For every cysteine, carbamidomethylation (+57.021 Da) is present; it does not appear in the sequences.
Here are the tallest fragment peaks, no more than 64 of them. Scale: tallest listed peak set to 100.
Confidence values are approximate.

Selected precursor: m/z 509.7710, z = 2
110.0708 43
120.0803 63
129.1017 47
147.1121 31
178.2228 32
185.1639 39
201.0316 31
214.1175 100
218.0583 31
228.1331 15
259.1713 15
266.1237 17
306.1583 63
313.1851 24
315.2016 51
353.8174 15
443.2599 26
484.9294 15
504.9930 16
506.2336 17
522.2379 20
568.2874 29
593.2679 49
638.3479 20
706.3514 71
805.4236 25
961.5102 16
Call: VNVLATDMR [99%]
Molecular formula: C42H75N13O14S
Monoisotopic mass: 1017.5277 Da
Cleavages seen: 4 of 8
Organism: Mycolicibacterium smegmatis
Neutral mass: 1017.527 Da
Peaks accounted for:
y(2) 306.1583
y(5) 593.2679
y(6) 706.3514
y(7) 805.4236
b(2) 214.1175
b(3) 313.1851

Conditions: The biological material was derived from Mycolicibacterium smegmatis. Conditions of this sample: material: cells; genotype: wild type (untagged); time: stationary phase (24 h); medium: Middlebrook 7H9 with 0.2% glycerol and 0.05% Tween 80; extract: anti-FLAG immunoprecipitation eluate. Proteins were digested with trypsin. Setup: Orbitrap Fusion Lumos, HCD.